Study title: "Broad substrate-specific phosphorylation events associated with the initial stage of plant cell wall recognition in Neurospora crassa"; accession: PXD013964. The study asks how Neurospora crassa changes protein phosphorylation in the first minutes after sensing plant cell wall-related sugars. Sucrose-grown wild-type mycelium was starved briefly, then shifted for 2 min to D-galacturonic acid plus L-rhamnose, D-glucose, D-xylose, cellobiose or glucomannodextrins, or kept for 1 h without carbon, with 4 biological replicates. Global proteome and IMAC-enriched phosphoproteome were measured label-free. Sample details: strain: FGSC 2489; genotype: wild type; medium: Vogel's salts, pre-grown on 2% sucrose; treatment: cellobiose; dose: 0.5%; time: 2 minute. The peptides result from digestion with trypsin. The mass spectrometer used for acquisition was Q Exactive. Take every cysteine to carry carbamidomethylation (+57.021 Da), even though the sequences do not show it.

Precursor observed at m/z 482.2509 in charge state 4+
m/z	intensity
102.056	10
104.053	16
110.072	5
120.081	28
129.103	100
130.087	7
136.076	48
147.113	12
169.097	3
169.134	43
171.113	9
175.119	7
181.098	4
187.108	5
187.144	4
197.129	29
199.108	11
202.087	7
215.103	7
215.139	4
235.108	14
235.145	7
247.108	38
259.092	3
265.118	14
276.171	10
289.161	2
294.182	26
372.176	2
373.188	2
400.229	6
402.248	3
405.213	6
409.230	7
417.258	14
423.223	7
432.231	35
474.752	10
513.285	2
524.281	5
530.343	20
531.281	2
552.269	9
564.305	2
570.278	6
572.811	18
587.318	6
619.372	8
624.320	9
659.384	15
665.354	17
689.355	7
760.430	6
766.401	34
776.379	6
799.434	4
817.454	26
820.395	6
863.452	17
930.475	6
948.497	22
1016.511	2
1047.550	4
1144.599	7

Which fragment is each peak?
  147.113 y1
  417.258 y3
  530.343 y4
  659.384 y5
  760.430 y6
  817.454 y7
  409.230 y7++
  948.497 y8
  474.752 y8++
  1047.550 y9
  524.281 y9++
  1144.599 y10
  572.811 y10++
  129.103 y1-H2O
  130.087 y1-NH3
  400.229 y3-NH3
  799.434 y7-H2O
  930.475 y8-H2O
  564.305 y10-NH3++
  102.056 a1
  265.118 a2
  104.053 immonium M
  120.081 immonium F
  136.076 immonium Y

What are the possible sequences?
EYVDFKPVMGTELNRK
Confidence: 99%